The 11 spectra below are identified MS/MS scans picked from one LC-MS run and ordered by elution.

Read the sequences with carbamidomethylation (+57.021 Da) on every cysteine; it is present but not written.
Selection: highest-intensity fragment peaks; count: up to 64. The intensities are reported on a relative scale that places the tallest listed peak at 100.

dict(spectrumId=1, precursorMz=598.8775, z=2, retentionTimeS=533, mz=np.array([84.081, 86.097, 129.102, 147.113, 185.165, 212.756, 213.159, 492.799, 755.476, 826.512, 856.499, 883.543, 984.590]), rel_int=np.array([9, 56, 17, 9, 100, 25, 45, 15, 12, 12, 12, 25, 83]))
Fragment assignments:
  147.113 y1
  755.476 y6
  826.512 y7
  883.543 y8
  984.590 y9
  492.799 y9^2
  213.159 b2
  129.102 y1-H2O
  185.165 a2
  84.081 immonium K-NH3
  86.097 immonium L/I
Putative peptide: VITGANKRPLK, probability 99%
PTMs: none | Matched intensity: 91% | Order not shown by the fragments: V1-I2, N6-L10

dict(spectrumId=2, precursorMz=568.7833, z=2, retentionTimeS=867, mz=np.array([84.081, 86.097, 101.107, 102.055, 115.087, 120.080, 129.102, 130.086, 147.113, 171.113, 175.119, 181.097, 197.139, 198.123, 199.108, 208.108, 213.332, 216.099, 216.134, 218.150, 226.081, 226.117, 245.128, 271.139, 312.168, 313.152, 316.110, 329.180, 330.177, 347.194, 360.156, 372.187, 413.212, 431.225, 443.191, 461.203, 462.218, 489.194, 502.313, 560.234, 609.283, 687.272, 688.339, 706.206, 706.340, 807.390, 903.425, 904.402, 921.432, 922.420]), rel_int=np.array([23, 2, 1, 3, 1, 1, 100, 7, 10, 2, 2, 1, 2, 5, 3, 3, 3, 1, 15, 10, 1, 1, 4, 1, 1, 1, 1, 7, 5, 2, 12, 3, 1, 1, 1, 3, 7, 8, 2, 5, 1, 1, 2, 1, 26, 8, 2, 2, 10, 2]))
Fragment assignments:
  147.113 y1
  218.150 y2
  347.194 y3
  462.218 y4
  609.283 y5
  706.340 y6
  807.390 y7
  921.432 y8
  216.134 b2
  330.177 b3
  431.225 b4
  129.102 y1-H2O
  130.086 y1-NH3
  329.180 y3-H2O
  688.339 y6-H2O
  903.425 y8-H2O
  904.402 y8-NH3
  198.123 b2-H2O
  199.108 b2-NH3
  312.168 b3-H2O
  313.152 b3-NH3
  413.212 b4-H2O
  360.156 internal-PFD
  461.203 internal-TPFD
  560.234 internal-PFDEA
  84.081 immonium K-NH3
  101.107 immonium K
  102.055 immonium E
  120.080 immonium F
Putative peptide: SKNTPFDEAK, probability 99%
PTMs: none | Matched intensity: 86% | Order not shown by the fragments: S1-K2

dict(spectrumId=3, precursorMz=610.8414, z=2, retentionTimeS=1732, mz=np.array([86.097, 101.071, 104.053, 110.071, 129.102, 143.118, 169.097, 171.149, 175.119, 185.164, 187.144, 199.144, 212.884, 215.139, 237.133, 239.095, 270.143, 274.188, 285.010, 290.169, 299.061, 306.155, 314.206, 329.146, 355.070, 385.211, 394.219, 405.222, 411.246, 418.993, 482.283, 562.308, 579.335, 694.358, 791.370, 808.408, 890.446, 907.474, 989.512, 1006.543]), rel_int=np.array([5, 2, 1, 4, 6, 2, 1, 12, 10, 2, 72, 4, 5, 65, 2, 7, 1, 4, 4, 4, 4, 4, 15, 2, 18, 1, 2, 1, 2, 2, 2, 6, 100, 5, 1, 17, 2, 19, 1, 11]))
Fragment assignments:
  175.119 y1
  274.188 y2
  411.246 y3
  482.283 y4
  579.335 y5
  290.169 y5^2
  694.358 y6
  808.408 y7
  907.474 y8
  1006.543 y9
  215.139 b2
  314.206 b3
  394.219 y3-NH3
  562.308 y5-NH3
  890.446 y8-NH3
  989.512 y9-NH3
  187.144 a2
  169.097 internal-PA
  171.149 internal-VV-CO
  199.144 internal-VV
  237.133 internal-HV
  306.155 internal-PAH
  329.146 internal-VND
  405.222 internal-PAHV
  86.097 immonium L/I
  110.071 immonium H
Putative peptide: TLVVNDPAHVR, probability 99%
PTMs: none | Matched intensity: 87% | Protein match: Glutathione synthetase (gshB, N0BHE8) | Position in protein: 110-120 | Order not shown by the fragments: T1-L2

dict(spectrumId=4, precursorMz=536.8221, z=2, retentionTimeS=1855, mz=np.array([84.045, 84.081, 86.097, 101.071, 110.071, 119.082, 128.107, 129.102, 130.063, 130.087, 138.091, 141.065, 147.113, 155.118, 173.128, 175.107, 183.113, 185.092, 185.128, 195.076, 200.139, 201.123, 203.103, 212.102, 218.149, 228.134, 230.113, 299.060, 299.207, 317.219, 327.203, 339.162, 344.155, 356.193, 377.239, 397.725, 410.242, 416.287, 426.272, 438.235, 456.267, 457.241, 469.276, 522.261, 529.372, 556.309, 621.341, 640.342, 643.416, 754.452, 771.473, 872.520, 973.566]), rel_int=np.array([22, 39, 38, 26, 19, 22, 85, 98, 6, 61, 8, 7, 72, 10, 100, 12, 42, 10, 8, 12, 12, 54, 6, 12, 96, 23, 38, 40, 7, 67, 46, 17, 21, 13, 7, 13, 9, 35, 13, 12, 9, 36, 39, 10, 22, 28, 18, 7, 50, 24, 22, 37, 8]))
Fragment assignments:
  147.113 y1
  218.149 y2
  317.219 y3
  416.287 y4
  529.372 y5
  643.416 y6
  771.473 y7
  872.520 y8
  973.566 y9
  201.123 b2
  129.102 y1-H2O
  130.087 y1-NH3
  200.139 y2-H2O
  299.207 y3-H2O
  754.452 y7-NH3
  183.113 b2-H2O
  173.128 a2
  175.107 internal-TT-CO
  185.092 internal-TT-H2O
  203.103 internal-TT
  212.102 internal-TQ-H2O
  228.134 internal-NL
  230.113 internal-TQ
  327.203 internal-NLV
  344.155 internal-TQN
  356.193 internal-QNL
  426.272 internal-NLVV
  457.241 internal-TQNL
  84.045 immonium Q-NH3
  84.081 immonium K-NH3
  86.097 immonium L/I
  101.071 immonium Q
Putative peptide: VTTQNLVVAK, probability 99%
PTMs: none | Matched intensity: 75% | Order not shown by the fragments: none

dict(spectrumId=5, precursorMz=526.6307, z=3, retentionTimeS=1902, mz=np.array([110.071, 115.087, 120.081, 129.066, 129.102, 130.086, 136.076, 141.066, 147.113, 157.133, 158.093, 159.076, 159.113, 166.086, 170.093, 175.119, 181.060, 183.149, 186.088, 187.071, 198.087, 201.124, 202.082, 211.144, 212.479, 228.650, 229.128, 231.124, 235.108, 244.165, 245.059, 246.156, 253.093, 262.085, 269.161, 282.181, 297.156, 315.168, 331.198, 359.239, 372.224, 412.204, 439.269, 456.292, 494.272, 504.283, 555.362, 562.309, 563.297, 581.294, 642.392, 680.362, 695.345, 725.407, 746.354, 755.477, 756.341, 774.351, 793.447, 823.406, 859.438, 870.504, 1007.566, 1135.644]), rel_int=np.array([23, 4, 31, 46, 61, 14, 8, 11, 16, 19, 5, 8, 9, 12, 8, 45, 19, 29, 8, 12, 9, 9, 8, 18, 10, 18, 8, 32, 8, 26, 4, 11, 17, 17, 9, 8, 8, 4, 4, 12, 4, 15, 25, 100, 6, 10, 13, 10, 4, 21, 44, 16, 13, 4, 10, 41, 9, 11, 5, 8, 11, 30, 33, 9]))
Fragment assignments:
  175.119 y1
  246.156 y2
  359.239 y3
  456.292 y4
  228.650 y4^2
  555.362 y5
  642.392 y6
  755.477 y7
  870.504 y8
  1007.566 y9
  504.283 y9^2
  1135.644 y10
  725.407 y14^2
  129.066 b2
  186.088 b3
  823.406 b9
  412.204 b9^2
  229.128 y2-NH3
  439.269 y4-NH3
  158.093 a3
  183.149 internal-PI-CO
  201.124 internal-SI
  202.082 internal-GGS
  211.144 internal-PI
  253.093 internal-HD
  282.181 internal-PIA
  315.168 internal-GGSI
  494.272 internal-IKHD
  110.071 immonium H
Putative peptide: GAGGSIKHDISVPIAR, probability 99%
PTMs: none | Matched intensity: 56% | Protein match: FAD linked oxidase (HYPDE_39448, N0B951) | Position in protein: 345-360 | Order not shown by the fragments: G1-A2, G4-I6

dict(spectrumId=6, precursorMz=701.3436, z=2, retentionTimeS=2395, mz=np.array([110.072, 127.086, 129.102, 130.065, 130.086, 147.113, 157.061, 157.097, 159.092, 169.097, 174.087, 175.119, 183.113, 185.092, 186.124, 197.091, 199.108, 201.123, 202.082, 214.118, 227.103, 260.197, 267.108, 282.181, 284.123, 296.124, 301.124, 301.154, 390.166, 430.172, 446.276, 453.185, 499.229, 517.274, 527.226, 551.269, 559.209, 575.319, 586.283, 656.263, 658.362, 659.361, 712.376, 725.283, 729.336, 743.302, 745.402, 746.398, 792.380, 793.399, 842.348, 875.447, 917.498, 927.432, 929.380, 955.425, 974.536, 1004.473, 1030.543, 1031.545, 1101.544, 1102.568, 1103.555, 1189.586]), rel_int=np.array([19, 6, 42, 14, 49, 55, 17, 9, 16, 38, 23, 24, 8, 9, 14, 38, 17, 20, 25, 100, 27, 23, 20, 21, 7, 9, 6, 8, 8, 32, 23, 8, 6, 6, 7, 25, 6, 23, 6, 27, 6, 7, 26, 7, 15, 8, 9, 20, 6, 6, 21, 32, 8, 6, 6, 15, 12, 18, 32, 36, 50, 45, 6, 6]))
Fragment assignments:
  147.113 y1
  260.197 y2
  446.276 y3
  575.319 y4
  712.376 y5
  875.447 y6
  1004.473 y7
  1101.544 y8
  551.269 y8^2
  214.118 b2
  301.154 b3
  129.102 y1-H2O
  130.086 y1-NH3
  197.091 b2-NH3
  284.123 b3-NH3
  186.124 a2
  157.097 internal-SP-CO
  174.087 internal-NS-CO
  185.092 internal-SP
  199.108 internal-PE-CO
  202.082 internal-NS
  227.103 internal-PE
  267.108 internal-HE
  390.166 internal-PEY
  430.172 internal-EYH
  453.185 internal-HEW
  527.226 internal-PEYH
  656.263 internal-PEYHE
  842.348 internal-PEYHEW
  110.072 immonium H
  159.092 immonium W
Putative peptide: VNSPEYHEWLK, probability 99%
PTMs: none | Matched intensity: 64% | Protein match: Crotonyl-CoA carboxylase/reductase (SAMN04488557_0099, A0A1I7MTN1) | Position in protein: 280-290 | Order not shown by the fragments: V1-N2

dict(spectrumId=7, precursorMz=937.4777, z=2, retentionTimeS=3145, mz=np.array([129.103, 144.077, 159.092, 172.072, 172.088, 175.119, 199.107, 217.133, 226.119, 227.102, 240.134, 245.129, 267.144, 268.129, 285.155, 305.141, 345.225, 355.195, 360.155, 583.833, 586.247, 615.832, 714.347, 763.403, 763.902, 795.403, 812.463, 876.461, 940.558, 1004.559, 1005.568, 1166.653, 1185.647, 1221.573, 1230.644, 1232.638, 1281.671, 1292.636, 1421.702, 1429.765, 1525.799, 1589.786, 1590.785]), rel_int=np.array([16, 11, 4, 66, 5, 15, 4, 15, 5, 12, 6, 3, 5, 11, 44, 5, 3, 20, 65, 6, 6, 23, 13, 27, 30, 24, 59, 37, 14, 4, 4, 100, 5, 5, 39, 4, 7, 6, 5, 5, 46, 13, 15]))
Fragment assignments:
  175.119 y1
  345.225 y3
  876.461 y8
  1004.559 y9
  1230.644 y11
  615.832 y11^2
  1589.786 y14
  795.403 y14^2
  172.072 b2
  285.155 b3
  812.463 y8-CH4SO
  940.558 y9-CH4SO
  1166.653 y11-CH4SO
  583.833 y11-CH4SO^2
  1281.671 y12-CH4SO
  1525.799 y14-CH4SO
  763.403 y14-CH4SO^2
  267.144 b3-H2O
  268.129 b3-NH3
  144.077 a2
  355.195 internal-PEK
  360.155 internal-PFD
  586.247 internal-PFDPE
  714.347 internal-PFDPEK
  763.902 y14-CH4SO^2 iso1
  1005.568 y9 iso1
  1590.785 y14 iso1
Putative peptide: NGIPFDPEKPM[+15.9949]VTSGIR, probability 90%
PTMs: oxidation on M11 | Matched intensity: 87% | Order not shown by the fragments: N1-G2, P4-D6, P7-E8, P10-S14, G15-I16

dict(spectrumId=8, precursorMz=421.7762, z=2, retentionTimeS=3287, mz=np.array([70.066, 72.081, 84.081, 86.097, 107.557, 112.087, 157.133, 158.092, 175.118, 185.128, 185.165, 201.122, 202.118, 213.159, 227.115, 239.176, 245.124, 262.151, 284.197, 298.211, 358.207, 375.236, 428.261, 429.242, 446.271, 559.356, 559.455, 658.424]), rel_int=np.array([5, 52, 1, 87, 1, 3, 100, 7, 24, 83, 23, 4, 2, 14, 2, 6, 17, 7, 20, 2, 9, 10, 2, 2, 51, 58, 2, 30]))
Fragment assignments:
  175.118 y1
  262.151 y2
  375.236 y3
  446.271 y4
  559.356 y5
  658.424 y6
  185.128 b2
  284.197 b3
  158.092 y1-NH3
  245.124 y2-NH3
  358.207 y3-NH3
  428.261 y4-H2O
  429.242 y4-NH3
  157.133 a2
  185.165 internal-LV-CO
  201.122 internal-LS
  213.159 internal-LV
  298.211 internal-LAL
  72.081 immonium V
  86.097 immonium L/I
  112.087 immonium R-NH3
Putative peptide: ALVLALSR, probability 99%
PTMs: none | Matched intensity: 97% | Order not shown by the fragments: A1-L2

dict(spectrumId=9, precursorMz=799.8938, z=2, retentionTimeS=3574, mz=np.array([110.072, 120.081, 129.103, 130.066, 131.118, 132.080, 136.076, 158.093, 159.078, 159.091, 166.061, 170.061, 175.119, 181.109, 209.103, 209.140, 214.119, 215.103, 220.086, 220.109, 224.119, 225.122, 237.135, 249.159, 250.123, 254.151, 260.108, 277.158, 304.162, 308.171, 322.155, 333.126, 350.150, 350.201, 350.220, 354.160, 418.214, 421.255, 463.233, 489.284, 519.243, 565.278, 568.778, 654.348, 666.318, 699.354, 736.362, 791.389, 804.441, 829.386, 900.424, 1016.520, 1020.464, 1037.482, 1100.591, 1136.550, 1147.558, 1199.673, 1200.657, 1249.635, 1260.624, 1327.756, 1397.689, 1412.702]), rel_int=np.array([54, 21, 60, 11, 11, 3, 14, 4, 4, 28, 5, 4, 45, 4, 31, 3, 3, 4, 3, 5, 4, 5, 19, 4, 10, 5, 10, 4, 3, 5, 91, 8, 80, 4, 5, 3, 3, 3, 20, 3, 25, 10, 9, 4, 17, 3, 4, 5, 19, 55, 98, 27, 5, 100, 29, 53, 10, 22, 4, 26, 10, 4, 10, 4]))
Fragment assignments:
  175.119 y1
  304.162 y2
  565.278 y4
  666.318 y5
  829.386 y6
  900.424 y7
  1037.482 y8
  519.243 y8^2
  1136.550 y9
  568.778 y9^2
  1249.635 y10
  1412.702 y11
  350.150 b2
  463.233 b3
  699.354 b5
  158.093 y1-NH3
  1020.464 y8-NH3
  322.155 a2
  791.389 p-NH3^2
  181.109 internal-HA-CO
  209.103 internal-HA
  209.140 internal-VH-CO
  237.135 internal-VH
  308.171 internal-VHA
  350.220 internal-IVH
  421.255 internal-IVHA
  110.072 immonium H
  120.081 immonium F
  136.076 immonium Y
  159.091 immonium W
Putative peptide: WYIVHAYTNFER, probability 99%
PTMs: none | Matched intensity: 72% | Order not shown by the fragments: N9-F10

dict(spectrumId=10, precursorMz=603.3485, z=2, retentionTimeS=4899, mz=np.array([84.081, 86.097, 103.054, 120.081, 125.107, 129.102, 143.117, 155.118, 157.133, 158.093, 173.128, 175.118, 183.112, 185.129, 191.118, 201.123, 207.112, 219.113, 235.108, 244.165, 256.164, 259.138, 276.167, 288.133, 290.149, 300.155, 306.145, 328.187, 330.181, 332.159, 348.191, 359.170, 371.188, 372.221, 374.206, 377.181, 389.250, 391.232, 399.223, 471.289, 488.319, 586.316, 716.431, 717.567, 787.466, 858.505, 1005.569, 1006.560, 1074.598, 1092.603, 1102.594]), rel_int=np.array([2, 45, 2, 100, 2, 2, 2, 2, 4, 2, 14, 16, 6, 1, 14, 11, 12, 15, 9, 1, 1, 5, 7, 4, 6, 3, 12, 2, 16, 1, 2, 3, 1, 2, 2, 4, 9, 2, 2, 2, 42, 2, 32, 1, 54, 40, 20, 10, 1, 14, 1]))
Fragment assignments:
  175.118 y1
  276.167 y2
  389.250 y3
  488.319 y4
  716.431 y6
  787.466 y7
  858.505 y8
  1005.569 y9
  1092.603 y10
  201.123 b2
  348.191 b3
  158.093 y1-NH3
  259.138 y2-NH3
  372.221 y3-NH3
  471.289 y4-NH3
  586.316 y5-NH3
  1074.598 y10-H2O
  183.112 b2-H2O
  330.181 b3-H2O
  173.128 a2
  157.133 internal-AL-CO
  185.129 internal-AL
  191.118 internal-FA-CO
  207.112 internal-SF-CO
  219.113 internal-FA
  235.108 internal-SF
  256.164 internal-AAL
  288.133 internal-SFA-H2O
  290.149 internal-FAA
  300.155 internal-ALD
  306.145 internal-SFA
  328.187 internal-LDV
  377.181 internal-SFAA
  399.223 internal-ALDV
  86.097 immonium L/I
  120.081 immonium F
Putative peptide: LSFAALDVLTR, probability 99%
PTMs: none | Matched intensity: 94% | Order not shown by the fragments: L6-D7

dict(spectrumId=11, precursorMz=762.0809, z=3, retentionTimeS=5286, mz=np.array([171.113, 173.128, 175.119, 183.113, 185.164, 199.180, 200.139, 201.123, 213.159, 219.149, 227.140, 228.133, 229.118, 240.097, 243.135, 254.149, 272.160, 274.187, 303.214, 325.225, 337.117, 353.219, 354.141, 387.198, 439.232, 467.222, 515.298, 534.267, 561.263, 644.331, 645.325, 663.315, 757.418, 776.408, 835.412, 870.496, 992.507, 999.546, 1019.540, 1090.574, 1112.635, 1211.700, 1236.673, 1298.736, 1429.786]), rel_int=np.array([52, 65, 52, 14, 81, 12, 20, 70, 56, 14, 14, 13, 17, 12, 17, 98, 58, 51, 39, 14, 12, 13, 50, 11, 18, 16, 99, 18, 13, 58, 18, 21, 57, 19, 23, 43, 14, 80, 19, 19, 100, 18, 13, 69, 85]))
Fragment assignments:
  303.214 y2
  515.298 y4
  644.331 y5
  757.418 y6
  870.496 y7
  999.546 y8
  1112.635 y9
  1211.700 y10
  1429.786 y12
  171.113 b2
  272.160 b3
  254.149 b3-H2O
  353.219 b4-H2O
  173.128 internal-TV-CO
  183.113 internal-TV-H2O
  185.164 internal-VL-CO
  200.139 internal-NI-CO
  201.123 internal-TV
  213.159 internal-VL
  228.133 internal-NI
  229.118 internal-VE
  243.135 internal-LE
Putative peptide: GLTVEQNIM[+15.9949]AVLELIEPDRK, probability 99%
PTMs: oxidation on M9 | Matched intensity: 69% | Protein match: Lipopolysaccharide export system ATP-binding protein LptB (HYPDE_24528, N0B7U1) | Position in protein: 138-157 | Order not shown by the fragments: G1-L2, V4-I8, M9-A10, P17-D18, R19-K20

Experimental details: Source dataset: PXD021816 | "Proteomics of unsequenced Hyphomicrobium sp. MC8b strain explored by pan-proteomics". Taxon: Hyphomicrobium sp. MC8b. Experimental condition: strain: MC8b; material: cells; medium: mineral minimal medium; time: exponential phase; genome: PRJEB40967. The sample was digested using trypsin. Run on Q Exactive HF.